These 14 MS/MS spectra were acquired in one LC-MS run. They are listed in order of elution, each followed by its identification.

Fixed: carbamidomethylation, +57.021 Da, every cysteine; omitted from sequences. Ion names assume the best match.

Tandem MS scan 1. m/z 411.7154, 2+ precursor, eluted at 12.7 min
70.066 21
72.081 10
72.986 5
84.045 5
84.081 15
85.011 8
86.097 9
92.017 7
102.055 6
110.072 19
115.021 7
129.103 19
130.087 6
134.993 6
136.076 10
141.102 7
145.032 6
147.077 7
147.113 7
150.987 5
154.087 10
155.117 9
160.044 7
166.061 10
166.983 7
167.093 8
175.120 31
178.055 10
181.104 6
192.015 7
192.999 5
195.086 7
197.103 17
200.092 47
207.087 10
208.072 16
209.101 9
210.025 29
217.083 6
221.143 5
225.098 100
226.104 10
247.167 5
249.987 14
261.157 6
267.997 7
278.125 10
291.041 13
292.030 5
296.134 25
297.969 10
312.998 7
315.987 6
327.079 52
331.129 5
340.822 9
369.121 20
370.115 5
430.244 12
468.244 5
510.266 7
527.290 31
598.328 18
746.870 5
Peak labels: y1+ +R (175.120); y4+ +PGT (430.244); y5+ +P (527.290); y6+ +A (598.328); b2+ +SH (225.098); b3+ +A (296.134); y5-NH3+ (510.266); b2-H2O+ (207.087); b3-H2O+ (278.125); a2+ (197.103); Imm-P (70.066); Imm-H (110.072)
Interpretation: SHAPPGTR (probable)
Modifications: none; Precursor error: +2.2 ppm; Neutral mass: 821.416 Da

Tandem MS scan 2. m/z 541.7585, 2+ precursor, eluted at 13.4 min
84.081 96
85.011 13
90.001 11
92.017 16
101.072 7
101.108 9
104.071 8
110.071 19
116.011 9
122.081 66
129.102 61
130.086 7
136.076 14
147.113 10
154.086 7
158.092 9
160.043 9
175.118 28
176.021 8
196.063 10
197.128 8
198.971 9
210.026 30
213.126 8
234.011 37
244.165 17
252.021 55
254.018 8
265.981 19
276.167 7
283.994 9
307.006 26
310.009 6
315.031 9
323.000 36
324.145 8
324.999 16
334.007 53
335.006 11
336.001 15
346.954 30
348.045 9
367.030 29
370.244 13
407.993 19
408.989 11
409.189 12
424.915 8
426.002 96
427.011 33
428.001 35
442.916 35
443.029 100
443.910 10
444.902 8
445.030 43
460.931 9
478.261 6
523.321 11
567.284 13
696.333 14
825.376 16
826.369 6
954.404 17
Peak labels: y1+ +R (175.118); y2+ +T (276.167); y4+ +YQ (567.284); y5+ +E (696.333); y6+ +E (825.376); y7+ +E (954.404); y1-NH3+ (158.092); a1+ (101.108); Imm-K-NH3 (84.081); Imm-Q (101.072); Imm-Y (136.076)
Interpretation: KEEEYQTR (probable)
Modifications: none; Precursor error: -1.4 ppm; Neutral mass: 1081.502 Da

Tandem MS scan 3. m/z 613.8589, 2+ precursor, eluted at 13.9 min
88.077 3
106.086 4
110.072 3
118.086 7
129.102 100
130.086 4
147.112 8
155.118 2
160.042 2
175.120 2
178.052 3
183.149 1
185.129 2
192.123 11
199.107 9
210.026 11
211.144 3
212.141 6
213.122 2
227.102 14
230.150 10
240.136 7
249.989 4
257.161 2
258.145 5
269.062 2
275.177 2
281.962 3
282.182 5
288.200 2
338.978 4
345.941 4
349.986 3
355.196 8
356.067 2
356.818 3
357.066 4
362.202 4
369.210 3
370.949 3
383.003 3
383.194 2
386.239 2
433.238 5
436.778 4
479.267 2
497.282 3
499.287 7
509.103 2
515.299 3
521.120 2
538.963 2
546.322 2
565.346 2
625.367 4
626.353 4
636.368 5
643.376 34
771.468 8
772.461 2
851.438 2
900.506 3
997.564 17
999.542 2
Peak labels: y1+ +K (147.112); y3+ +SQ (362.202); y4+ +A (433.238); y5+ +L (546.322); y6+ +P (643.376); y7+ +K (771.468); y7++ (386.239); y8+ +E (900.506); y9+ +P (997.564); y9++ (499.287); b2+ +TK (230.150); y1-H2O+ (129.102); y1-NH3+ (130.086); y2-H2O+ (257.161); y2-NH3+ (258.145); y6-H2O+ (625.367); y6-NH3+ (626.353); b2-H2O+ (212.141); b2-NH3+ (213.122); internal PLA (282.182); internal KPE (355.196); internal PLAS (369.210); internal PEKPLA (636.368)
Interpretation: TKPEKPLASQK (secure)
Modifications: none; Precursor error: +0.2 ppm; Neutral mass: 1225.703 Da

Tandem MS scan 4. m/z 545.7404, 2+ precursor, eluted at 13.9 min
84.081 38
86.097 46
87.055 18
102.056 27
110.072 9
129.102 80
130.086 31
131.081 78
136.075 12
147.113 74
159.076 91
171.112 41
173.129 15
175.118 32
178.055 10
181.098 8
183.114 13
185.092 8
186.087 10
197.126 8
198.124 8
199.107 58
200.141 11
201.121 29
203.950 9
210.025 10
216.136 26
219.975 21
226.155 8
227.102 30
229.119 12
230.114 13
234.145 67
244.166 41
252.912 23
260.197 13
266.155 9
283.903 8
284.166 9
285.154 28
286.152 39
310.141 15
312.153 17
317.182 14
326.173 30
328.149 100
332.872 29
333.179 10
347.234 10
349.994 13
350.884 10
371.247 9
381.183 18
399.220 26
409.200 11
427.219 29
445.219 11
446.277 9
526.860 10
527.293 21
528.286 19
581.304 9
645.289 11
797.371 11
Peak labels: y1+ +K (147.113); y2+ +S (234.145); y3+ +M[Oxidation] (381.183); y5+ +TY (645.289); b2+ +SA (159.076); b3+ +A (230.114); y1-H2O+ (129.102); y1-NH3+ (130.086); y2-H2O+ (216.136); y3-CH4SO+ (317.182); y7-CH4SO+ (797.371); a2+ (131.081); Imm-K-NH3 (84.081); Imm-E (102.056); Imm-Y (136.075)
Interpretation: SAASETYM[Oxidation]SK (secure)
Modifications: oxidation on M8; Precursor error: +1.3 ppm; Neutral mass: 1089.466 Da

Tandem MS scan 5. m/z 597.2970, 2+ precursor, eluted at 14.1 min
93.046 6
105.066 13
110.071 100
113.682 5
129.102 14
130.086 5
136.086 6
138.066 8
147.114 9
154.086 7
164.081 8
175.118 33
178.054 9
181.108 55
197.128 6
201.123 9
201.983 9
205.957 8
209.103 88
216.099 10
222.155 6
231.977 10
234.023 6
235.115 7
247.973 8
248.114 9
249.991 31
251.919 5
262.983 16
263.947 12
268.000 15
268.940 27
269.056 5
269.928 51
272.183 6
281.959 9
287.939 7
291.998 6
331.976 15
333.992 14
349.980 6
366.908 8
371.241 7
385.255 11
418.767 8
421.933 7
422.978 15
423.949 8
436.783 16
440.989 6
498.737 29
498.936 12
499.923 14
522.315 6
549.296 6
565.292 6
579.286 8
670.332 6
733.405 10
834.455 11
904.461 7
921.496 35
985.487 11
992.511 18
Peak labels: y1+ +R (175.118); y3+ +PL (385.255); y4+ +H (522.315); y9+ (985.487); b2+ +HA (209.103); y7-CH4SO+ (733.405); y8-CH4SO+ (834.455); a2+ (181.108); prec-CH4SO++ (565.292); Imm-H (110.071)
Interpretation: HASTGAM[Oxidation]HPLR (probable)
Modifications: oxidation on M7; Precursor error: +1.9 ppm; Neutral mass: 1192.579 Da

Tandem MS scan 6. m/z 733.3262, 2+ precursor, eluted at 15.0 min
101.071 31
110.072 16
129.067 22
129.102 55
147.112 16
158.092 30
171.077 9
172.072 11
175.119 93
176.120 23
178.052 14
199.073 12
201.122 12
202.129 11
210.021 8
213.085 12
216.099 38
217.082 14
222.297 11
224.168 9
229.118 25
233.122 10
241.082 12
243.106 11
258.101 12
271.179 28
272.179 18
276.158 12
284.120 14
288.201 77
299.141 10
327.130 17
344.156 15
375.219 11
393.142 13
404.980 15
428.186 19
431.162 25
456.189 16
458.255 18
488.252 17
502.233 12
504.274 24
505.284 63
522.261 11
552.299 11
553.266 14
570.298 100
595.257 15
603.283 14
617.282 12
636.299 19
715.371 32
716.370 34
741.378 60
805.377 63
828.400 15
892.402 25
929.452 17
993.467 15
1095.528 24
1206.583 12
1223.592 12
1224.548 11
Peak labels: y1+ +K (147.112); y2+ +E (276.158); y3+ +V (375.219); y4+ +M[Oxidation] (522.261); y7+ +PGE (805.377); y8+ +S (892.402); y9+ +T (993.467); b2+ +TN (216.099); b3+ +Q (344.156); y1-H2O+ (129.102); y7-CH4SO+ (741.378); y9-CH4SO+ (929.452); b2-NH3+ (199.073); b3-NH3+ (327.130); Imm-Q (101.071)
Interpretation: TNQETSPGEM[Oxidation]VEK (secure)
Modifications: oxidation on M10; Precursor error: -1.6 ppm; Neutral mass: 1464.638 Da

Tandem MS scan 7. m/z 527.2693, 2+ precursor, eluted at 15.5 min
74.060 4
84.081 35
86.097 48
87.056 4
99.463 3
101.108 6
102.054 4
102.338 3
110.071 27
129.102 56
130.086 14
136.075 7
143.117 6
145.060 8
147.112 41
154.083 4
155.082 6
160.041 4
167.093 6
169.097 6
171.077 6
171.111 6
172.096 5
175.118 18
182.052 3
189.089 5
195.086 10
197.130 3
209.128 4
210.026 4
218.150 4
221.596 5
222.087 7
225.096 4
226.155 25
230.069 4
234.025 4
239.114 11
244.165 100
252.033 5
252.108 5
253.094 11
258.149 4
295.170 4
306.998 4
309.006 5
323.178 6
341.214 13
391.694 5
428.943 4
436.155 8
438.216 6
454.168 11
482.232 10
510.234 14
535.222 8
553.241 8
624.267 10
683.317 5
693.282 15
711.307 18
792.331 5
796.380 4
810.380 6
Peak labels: y1+ +K (147.112); y2+ +P (244.165); y7+ (796.380); b2+ +SG (145.060); b3+ +I (258.149); b5+ +DH (510.234); b6+ +N (624.267); b7+ +S (711.307); b8+ +V (810.380); y1-H2O+ (129.102); y1-NH3+ (130.086); y2-H2O+ (226.155); b7-H2O+ (693.282); a5+ (482.232); internal GI-CO (143.117); internal GI (171.111); internal VP (197.130); internal DH-CO (225.096); internal HN (252.108); internal DH (253.094); internal DHNS (454.168); Imm-K-NH3 (84.081); Imm-L/I (86.097); Imm-N (87.056); Imm-K (101.108); Imm-H (110.071)
Interpretation: SGIDHNSVPK (secure)
Modifications: none; Precursor error: -1.0 ppm; Neutral mass: 1052.524 Da

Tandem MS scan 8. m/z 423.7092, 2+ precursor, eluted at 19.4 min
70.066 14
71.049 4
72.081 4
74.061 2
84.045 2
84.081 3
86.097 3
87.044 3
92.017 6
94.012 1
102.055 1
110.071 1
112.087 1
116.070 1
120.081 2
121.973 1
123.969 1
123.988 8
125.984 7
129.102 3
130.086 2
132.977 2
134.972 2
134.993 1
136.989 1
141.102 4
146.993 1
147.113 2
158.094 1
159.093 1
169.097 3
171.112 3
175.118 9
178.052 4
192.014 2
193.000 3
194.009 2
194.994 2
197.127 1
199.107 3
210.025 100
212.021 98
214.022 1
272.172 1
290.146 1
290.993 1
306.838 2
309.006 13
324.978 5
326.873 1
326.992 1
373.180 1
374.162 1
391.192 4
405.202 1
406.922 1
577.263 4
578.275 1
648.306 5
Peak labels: y1+ +R (175.118); y2+ +D (290.146); y3+ +T (391.192); y4+ +W (577.263); y5+ +A (648.306); y6++ +P (373.180); b2+ +TP (199.107); y1-NH3+ (158.094); y3-NH3+ (374.162); a1+ (74.061); a2+ (171.112); Imm-P (70.066); Imm-R-NH3 (112.087); Imm-W (159.093)
Interpretation: TPAWTDR (probable)
Modifications: none; Precursor error: +0.8 ppm; Neutral mass: 845.404 Da

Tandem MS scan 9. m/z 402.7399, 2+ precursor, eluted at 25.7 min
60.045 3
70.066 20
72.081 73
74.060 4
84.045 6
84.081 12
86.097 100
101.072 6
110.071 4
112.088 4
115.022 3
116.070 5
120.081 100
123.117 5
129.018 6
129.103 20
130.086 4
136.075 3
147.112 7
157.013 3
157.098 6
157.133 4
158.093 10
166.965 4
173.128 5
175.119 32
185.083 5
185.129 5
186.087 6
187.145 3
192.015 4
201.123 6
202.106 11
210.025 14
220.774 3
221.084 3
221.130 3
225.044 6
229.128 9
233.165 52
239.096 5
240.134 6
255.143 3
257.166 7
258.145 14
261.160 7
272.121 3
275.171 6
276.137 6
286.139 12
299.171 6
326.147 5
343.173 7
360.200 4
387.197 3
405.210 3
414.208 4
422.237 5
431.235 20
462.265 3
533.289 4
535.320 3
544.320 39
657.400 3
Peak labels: y1+ +R (175.119); y3+ +NA (360.200); y4+ +A (431.235); y5+ +I (544.320); y6+ +I (657.400); b2+ +FI (261.160); y1-NH3+ (158.093); y2-NH3+ (229.128); y3-NH3+ (343.173); y4-NH3+ (414.208); a2+ (233.165); internal IA-CO (157.133); internal IA (185.129); internal AN (186.087); internal IAN (299.171); Imm-L/I (86.097); Imm-R-NH3 (112.088); Imm-F (120.081)
Interpretation: FIIANAR (secure)
Modifications: none; Precursor error: -0.2 ppm; Neutral mass: 803.465 Da

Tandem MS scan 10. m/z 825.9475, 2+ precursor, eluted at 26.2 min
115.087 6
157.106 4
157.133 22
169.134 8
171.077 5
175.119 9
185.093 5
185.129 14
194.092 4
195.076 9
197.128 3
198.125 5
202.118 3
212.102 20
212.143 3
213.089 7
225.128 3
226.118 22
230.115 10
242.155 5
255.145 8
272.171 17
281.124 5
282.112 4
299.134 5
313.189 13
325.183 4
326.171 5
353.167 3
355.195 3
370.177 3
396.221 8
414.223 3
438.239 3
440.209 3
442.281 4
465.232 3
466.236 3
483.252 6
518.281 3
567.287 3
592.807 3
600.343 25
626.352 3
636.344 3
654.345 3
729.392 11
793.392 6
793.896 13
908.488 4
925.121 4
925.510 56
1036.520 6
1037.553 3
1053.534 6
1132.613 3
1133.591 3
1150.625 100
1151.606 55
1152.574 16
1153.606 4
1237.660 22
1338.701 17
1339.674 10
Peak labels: y1+ +R (175.119); y2+ +P (272.171); y4+ +GL (442.281); y6+ +GT (600.343); y7+ +E (729.392); y9+ +PV (925.510); y11+ +PQ (1150.625); y12+ +S (1237.660); y13+ +T (1338.701); b2+ +AL (185.129); b3+ +Q (313.189); y2-NH3+ (255.145); y9-NH3+ (908.488); y10-H2O++ (518.281); y11-H2O+ (1132.613); y11-NH3+ (1133.591); b4-H2O+ (396.221); b5-H2O+ (483.252); a2+ (157.133); internal PV-CO (169.134); internal SP (185.093); internal PV (197.128); internal PQ-CO (198.125); internal QT-CO (202.118); internal QT-H2O (212.102); internal PQ (226.118); internal QT (230.115); internal PVE (326.171)
Interpretation: ALQTSPQPVEGTGLPR (secure)
Modifications: none; Precursor error: +4.1 ppm; Neutral mass: 1649.880 Da

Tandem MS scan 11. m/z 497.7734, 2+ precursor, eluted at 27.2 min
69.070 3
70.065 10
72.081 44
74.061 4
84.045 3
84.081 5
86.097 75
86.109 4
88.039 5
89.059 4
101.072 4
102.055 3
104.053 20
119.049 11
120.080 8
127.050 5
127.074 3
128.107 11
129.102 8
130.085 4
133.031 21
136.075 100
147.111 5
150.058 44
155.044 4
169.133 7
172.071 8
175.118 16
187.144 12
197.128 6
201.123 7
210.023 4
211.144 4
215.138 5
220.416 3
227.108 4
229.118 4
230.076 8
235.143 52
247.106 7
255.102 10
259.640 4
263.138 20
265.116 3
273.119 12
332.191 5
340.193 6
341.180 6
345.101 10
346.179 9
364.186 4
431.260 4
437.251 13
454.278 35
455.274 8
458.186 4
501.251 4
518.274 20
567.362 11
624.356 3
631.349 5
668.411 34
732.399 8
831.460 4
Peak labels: y1+ +R (175.118); y4+ +PM[Oxidation]V (518.274); y4++ (259.640); y6+ +TL (732.399); b2+ +VY (263.138); b3+ +T (364.186); y4-CH4SO+ (454.278); y4-NH3+ (501.251); y5-CH4SO+ (567.362); y6-CH4SO+ (668.411); b3-H2O+ (346.179); a2+ (235.143); internal TL-CO (187.144); internal TL-H2O (197.128); internal LP (211.144); internal TL (215.138); internal YT-H2O (247.106); internal YT (265.116); Imm-P (70.065); Imm-V (72.081); Imm-T (74.061); Imm-L/I (86.097); Imm-M (104.053); Imm-Y (136.075)
Interpretation: VYTLPM[Oxidation]VR (probable)
Modifications: oxidation on M6; Precursor error: +0.5 ppm; Neutral mass: 993.532 Da

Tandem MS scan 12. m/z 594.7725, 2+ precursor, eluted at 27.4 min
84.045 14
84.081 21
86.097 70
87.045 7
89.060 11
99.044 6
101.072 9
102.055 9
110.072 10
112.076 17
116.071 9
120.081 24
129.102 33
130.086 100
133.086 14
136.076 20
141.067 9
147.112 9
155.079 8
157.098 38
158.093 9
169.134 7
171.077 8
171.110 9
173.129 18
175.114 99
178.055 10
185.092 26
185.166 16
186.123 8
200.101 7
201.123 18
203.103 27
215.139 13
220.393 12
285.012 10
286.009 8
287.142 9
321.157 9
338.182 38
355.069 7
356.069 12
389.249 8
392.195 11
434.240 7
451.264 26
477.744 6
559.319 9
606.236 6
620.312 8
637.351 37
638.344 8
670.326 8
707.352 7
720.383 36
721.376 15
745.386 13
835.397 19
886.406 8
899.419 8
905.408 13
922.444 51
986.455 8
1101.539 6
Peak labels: y2+ +YR (338.182); y3+ +L (451.264); y4+ +W (637.351); y6+ +DM[Oxidation] (899.419); y7+ +S (986.455); b2+ +TT (203.103); y1-NH3+ (158.093); y2-NH3+ (321.157); y3-NH3+ (434.240); y4-NH3+ (620.312); y5-CH4SO+ (720.383); y7-CH4SO+ (922.444); b2-H2O+ (185.092); Imm-L/I (86.097); Imm-Y (136.076)
Interpretation: TTSDM[Oxidation]WLYR (secure)
Modifications: oxidation on M5; Precursor error: +2.0 ppm; Neutral mass: 1187.530 Da

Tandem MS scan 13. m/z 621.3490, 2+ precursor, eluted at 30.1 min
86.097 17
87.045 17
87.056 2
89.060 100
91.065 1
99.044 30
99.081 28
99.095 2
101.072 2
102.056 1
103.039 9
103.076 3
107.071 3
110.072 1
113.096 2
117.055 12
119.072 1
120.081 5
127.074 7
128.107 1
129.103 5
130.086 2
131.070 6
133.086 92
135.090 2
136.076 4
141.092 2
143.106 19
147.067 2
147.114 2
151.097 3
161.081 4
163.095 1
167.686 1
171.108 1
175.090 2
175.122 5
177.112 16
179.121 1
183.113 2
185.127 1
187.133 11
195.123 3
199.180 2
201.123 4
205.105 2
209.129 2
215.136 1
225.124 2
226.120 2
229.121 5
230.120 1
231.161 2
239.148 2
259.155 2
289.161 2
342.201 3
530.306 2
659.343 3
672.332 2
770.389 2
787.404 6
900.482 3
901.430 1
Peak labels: y1+ +R (175.122); y2+ +N (289.161); y4+ +QL (530.306); y5+ +E (659.343); y6+ +Q (787.404); y7+ +L (900.482); b2+ +LD (229.121); b3+ +L (342.201); y6-NH3+ (770.389); a2+ (201.123); Imm-L/I (86.097); Imm-N (87.056); Imm-Q (101.072); Imm-E (102.056)
Interpretation: LDLLQEQLNR (probable)
Modifications: none; Precursor error: +4.7 ppm; Neutral mass: 1240.683 Da

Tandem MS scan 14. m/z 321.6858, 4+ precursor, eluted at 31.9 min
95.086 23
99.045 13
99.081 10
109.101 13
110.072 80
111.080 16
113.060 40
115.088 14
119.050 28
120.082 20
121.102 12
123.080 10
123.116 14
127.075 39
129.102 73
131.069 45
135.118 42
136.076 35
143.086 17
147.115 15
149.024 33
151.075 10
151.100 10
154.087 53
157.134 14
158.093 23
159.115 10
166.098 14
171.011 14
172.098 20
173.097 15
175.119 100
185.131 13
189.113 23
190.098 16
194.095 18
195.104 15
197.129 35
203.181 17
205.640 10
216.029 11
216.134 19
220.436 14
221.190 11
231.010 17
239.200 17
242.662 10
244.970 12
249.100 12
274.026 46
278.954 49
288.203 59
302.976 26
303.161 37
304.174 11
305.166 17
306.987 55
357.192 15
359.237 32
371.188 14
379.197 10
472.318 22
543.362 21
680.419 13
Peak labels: y1+ +R (175.119); y2+ +L (288.203); y3+ +A (359.237); y4+ +L (472.318); y5+ +A (543.362); y6+ +H (680.419); b2+ +SK (216.134); b3+ +Y (379.197); b6++ +PQH (371.188); y1-NH3+ (158.093); Imm-H (110.072); Imm-Y (136.076)
Interpretation: SKYPQHALALR (secure)
Modifications: none; Precursor error: -0.4 ppm; Neutral mass: 1282.714 Da

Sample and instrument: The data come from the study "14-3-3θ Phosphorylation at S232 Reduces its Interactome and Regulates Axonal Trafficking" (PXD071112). The sample was sourced from Mus musculus. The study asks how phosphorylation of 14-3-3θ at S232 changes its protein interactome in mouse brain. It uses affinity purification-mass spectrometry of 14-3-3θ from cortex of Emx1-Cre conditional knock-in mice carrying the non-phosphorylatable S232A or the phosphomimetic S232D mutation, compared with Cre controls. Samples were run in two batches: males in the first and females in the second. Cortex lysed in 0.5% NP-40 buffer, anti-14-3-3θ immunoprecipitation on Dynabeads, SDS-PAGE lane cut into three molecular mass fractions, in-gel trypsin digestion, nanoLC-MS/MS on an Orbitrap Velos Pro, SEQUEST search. The sample: material: cerebral cortex; genotype: 14-3-3θ S232A knock-in; sex: male; time: 3 months of age; extract: anti-14-3-3θ immunoprecipitation. The protease here was trypsin. Acquisition details: instrument LTQ Orbitrap Velos, fragmentation HCD.